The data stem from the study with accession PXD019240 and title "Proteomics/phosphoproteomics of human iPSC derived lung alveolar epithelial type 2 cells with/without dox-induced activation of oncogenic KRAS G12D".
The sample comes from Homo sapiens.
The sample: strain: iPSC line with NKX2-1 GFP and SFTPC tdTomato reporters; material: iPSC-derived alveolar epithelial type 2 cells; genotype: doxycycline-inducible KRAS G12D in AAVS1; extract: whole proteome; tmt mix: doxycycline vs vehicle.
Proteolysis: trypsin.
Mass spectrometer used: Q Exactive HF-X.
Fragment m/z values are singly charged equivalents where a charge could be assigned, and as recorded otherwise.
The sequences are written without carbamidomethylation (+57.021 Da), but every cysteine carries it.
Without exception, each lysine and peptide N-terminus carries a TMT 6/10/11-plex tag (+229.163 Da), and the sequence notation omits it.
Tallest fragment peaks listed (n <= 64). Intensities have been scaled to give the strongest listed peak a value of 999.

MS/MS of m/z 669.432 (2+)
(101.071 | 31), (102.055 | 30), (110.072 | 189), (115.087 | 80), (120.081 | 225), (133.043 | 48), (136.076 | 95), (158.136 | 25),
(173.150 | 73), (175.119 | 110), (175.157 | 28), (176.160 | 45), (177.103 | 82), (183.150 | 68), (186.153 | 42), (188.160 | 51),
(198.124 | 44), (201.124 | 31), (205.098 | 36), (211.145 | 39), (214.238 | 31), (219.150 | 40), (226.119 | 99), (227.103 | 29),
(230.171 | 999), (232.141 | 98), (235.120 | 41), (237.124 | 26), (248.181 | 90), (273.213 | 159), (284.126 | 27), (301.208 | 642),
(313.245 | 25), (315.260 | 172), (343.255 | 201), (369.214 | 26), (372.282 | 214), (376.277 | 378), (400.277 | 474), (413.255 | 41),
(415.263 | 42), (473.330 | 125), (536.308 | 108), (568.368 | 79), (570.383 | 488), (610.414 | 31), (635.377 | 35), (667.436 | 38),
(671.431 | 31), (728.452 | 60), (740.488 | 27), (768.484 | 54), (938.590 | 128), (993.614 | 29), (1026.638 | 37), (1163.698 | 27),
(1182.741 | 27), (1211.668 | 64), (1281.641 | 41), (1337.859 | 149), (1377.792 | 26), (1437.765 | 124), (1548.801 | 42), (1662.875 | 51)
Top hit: AVPIGTPPK
Chance of being right: 99%
Lower-ranked matches: none close
Theoretical neutral mass: 1336.8484 Da
Explained intensity: 59%
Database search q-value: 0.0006
Protein: Protein PAT1 homolog 1 (PATL1, Q86TB9)
Peak identities:
(101.071 | 31) (?), (102.055 | 30) (?), (110.072 | 189) (?), (115.087 | 80) (?), (120.081 | 225) (?), (133.043 | 48) (?), (136.076 | 95) (?), (158.136 | 25) (?),
(173.150 | 73) (?), (175.119 | 110) (?), (175.157 | 28) (?), (176.160 | 45) (?), (177.103 | 82) (?), (183.150 | 68) (PI-CO internal), (186.153 | 42) (?), (188.160 | 51) (?),
(198.124 | 44) (?), (201.124 | 31) (?), (205.098 | 36) (?), (211.145 | 39) (PI internal), (214.238 | 31) (?), (219.150 | 40) (?), (226.119 | 99) (?), (227.103 | 29) (?),
(230.171 | 999) (cleaved tag), (232.141 | 98) (?), (235.120 | 41) (?), (237.124 | 26) (?), (248.181 | 90) (?), (273.213 | 159) (a1+), (284.126 | 27) (?), (301.208 | 642) (b1+),
(313.245 | 25) (?), (315.260 | 172) (?), (343.255 | 201) (?), (369.214 | 26) (PIGT internal), (372.282 | 214) (a2+), (376.277 | 378) (y1+), (400.277 | 474) (b2+), (413.255 | 41) (?),
(415.263 | 42) (?), (473.330 | 125) (y2+), (536.308 | 108) (?), (568.368 | 79) (?), (570.383 | 488) (y3+), (610.414 | 31) (b4+), (635.377 | 35) (?), (667.436 | 38) (b5+),
(671.431 | 31) (y4+), (728.452 | 60) (y5+), (740.488 | 27) (a6+), (768.484 | 54) (b6+), (938.590 | 128) (y7+), (993.614 | 29) (?), (1026.638 | 37) (?), (1163.698 | 27) (?),
(1182.741 | 27) (?), (1211.668 | 64) (?), (1281.641 | 41) (?), (1337.859 | 149) (parent+), (1377.792 | 26) (?), (1437.765 | 124) (?), (1548.801 | 42) (?), (1662.875 | 51) (?)